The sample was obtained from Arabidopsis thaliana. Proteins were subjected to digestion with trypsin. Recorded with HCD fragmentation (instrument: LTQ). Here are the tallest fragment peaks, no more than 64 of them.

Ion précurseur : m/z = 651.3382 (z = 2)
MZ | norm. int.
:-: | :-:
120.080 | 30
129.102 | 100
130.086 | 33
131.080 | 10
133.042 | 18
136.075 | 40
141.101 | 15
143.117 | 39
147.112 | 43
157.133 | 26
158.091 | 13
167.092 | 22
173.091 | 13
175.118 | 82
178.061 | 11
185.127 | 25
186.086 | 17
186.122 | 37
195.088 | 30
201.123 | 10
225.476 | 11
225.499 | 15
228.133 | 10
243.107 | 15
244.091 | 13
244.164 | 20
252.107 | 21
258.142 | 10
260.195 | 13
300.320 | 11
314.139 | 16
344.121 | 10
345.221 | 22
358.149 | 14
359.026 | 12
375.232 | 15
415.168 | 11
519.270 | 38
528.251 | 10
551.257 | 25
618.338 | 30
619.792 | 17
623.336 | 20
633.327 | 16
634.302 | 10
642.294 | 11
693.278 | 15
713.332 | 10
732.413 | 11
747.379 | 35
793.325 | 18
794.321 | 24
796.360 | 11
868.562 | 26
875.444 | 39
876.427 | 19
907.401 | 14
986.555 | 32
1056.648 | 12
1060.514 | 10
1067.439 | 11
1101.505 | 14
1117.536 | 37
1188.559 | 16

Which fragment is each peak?
157.133 → a2
158.091 → y1-NH3
175.118 → y1
185.127 → b2
186.086 → internal AGG
243.107 → internal GGQ
345.221 → y3
519.270 → y4
618.338 → y5
747.379 → y6
875.444 → y7
1060.514 → y9
1117.536 → y10
1188.559 → y11

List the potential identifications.
IAGGQQEVC(pam)GIR [very likely, 90%]

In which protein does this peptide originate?
Stromal cell-derived factor 2-like protein (SDF2, Q93ZE8), residues 184 to 195 (shared; other genes: 4).